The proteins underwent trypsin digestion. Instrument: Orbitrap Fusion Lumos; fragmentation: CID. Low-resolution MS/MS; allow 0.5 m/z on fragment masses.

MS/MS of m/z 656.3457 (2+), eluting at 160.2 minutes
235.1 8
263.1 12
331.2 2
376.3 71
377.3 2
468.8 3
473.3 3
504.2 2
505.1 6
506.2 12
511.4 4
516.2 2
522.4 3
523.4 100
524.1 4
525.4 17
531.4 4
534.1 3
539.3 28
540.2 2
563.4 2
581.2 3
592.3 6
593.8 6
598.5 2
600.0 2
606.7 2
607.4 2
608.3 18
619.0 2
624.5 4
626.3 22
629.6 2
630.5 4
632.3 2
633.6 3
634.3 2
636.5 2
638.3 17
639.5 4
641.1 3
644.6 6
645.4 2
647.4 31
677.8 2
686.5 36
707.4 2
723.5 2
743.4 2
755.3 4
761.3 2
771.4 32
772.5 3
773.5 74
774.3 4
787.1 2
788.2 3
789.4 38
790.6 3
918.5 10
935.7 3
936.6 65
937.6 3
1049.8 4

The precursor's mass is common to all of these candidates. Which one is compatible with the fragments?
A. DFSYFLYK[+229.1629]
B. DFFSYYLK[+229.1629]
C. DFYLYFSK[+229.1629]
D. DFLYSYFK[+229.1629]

D, which is DFLYSYFK[+229.1629].

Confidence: high
Peak annotations: 523.4 (y2) | 686.5 (y3) | 773.5 (y4) | 936.6 (y5) | 1049.8 (y6) | 525.4 (y6 2+) | 263.1 (b2) | 539.3 (b4) | 626.3 (b5) | 789.4 (b6) | 608.3 (b5-H2O) | 771.4 (b6-H2O) | 918.5 (b7-H2O) | 235.1 (a2) | 376.3 (b3 or y1) | 647.4 (precursor-H2O 2+) | 540.2 (b4 13C) | 772.5 (b6-H2O 13C) | 790.6 (b6 13C) | 937.6 (y5 13C)